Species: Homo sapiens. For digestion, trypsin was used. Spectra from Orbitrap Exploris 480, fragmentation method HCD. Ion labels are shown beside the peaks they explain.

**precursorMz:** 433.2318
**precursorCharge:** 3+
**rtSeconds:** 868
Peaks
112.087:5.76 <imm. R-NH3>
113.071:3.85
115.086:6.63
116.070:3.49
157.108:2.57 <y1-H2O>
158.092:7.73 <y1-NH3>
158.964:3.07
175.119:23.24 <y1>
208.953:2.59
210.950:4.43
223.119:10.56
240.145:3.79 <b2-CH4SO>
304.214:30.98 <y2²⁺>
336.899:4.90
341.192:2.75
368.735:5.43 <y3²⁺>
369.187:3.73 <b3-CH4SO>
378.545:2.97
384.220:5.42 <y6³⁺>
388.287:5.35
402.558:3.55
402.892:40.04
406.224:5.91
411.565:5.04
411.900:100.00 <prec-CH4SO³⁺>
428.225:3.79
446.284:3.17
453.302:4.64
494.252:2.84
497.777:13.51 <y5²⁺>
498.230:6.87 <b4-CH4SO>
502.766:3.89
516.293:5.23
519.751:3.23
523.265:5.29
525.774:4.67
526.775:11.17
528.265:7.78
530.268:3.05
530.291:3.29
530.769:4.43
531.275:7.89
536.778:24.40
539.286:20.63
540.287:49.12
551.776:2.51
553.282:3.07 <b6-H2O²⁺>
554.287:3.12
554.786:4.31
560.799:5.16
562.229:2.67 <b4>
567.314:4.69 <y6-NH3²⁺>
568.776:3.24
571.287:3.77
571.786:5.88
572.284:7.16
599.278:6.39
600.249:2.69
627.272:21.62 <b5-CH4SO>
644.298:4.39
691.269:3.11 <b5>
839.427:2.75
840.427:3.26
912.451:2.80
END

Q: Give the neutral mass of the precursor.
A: With 1.00728 as the proton mass, (m/z − 1.00728) × 3 = 1296.674 Da.

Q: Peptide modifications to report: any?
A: Yes. Present: oxidation on M1 and a TMTpro tag on K6.

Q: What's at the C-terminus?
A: R, that is, arginine.

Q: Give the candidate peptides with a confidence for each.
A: M[Oxidation]REEEK[TMTpro]R
Est. probability: 95%